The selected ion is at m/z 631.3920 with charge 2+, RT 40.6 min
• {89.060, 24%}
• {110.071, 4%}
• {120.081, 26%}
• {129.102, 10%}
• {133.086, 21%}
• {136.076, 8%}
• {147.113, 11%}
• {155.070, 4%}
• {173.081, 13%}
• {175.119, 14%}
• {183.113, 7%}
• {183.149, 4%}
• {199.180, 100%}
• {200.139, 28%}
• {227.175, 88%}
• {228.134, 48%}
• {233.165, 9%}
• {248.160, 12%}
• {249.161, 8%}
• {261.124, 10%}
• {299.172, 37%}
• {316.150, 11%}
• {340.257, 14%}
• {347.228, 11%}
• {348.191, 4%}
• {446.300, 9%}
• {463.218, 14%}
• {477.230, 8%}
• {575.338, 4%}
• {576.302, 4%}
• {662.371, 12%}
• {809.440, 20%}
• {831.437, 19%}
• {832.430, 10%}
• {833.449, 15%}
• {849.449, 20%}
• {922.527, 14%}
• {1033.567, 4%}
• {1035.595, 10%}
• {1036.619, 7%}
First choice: IIILFSEVVTK
Confidence in the match: high
Mods: none
Chemical formula: C61H104N12O16
Theoretical neutral mass: 1260.7693 Da
Matched intensity: 53%
Neutral mass: 1260.769 Da
Assigned peaks:
120.08,immonium F
129.10,y1-H2O
147.11,y1
199.18,a2
227.18,b2
248.16,y2
316.15,SEV internal
340.26,b3
347.23,y3
348.19,LFS internal
446.30,y4
463.22,FSEV internal
477.23,LFSE internal
575.34,y5
662.37,y6
809.44,y7
922.53,y8

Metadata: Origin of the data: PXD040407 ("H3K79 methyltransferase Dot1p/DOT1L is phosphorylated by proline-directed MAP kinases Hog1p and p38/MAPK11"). Sample species: Saccharomyces cerevisiae. Peptides analysed by nano-LC-MS/MS with HCD on an Orbitrap (Q Exactive). The sample: material: purified Dot1p protein (gel band). Protease used: trypsin. Mass spectrometer: Q Exactive HF.